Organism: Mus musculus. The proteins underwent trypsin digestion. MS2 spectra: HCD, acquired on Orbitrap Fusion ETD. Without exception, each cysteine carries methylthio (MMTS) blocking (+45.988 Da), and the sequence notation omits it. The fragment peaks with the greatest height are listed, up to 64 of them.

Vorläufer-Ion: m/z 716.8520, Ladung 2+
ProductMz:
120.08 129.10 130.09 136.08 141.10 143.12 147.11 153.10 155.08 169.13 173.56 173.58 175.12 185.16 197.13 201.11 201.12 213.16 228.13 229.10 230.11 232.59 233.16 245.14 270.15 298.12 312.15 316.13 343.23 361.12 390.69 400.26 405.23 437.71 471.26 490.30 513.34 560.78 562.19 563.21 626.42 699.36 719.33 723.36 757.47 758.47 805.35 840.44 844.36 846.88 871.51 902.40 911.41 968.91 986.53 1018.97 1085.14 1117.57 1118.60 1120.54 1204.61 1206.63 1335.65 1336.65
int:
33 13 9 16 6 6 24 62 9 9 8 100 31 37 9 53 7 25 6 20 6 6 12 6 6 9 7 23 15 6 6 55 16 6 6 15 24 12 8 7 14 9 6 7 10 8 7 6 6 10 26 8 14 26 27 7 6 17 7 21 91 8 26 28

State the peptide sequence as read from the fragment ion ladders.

Neutral mass 1431.689 Da (precursor m/z 716.8520, 2+).

The y series goes from the C-terminus, and its starting value is water plus a proton (19.018):
y1 147.11: +128.09 = K
y3 343.23: +196.12 = perhaps P + V (order unknown)
y4 400.26: +57.03 = G
y5 513.34: +113.08 = L/I
y6 626.42: +113.08 = L/I
y7 757.47: +131.05 = M
y8 871.51: +114.04 = N
y9 986.53: +115.02 = D
y10 1117.57: +131.04 = M
y11 1204.61: +87.04 = S
y12 1335.65: +131.04 = M
Taking the last y ion from MH+ leaves 97.05 = P

b series, N-terminal end first, starting from the mass of a proton (1.007):
b2 229.10: +228.09 = perhaps D + L/I, or E + V, or M + P, or N + N (order unknown)
b3 316.13: +87.03 = S

What the steps support is PMSMDNMLLG[gap 196.12]K; they leave the rest open. Any L could be I.

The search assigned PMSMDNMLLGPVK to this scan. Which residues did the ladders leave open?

196.12: PV, 196.121 by calculation
Its calculated mass is 1431.692 Da, and the precursor gives 1431.689.

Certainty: confident
Fragment assignments:
1204.61: y11
400.26: y4
201.11: a2
1336.65: y12 13C
986.53: y9
871.51: y8
1335.65: y12
513.34: y5
147.11: y1
316.13: b3
229.10: b2
1117.57: y10
343.23: y3
626.42: y6
129.10: y1-H2O
757.47: y7
298.12: b3-H2O
130.09: y1-NH3
197.13: int PV
169.13: int PV-CO
155.08: int GP
361.12: int MDN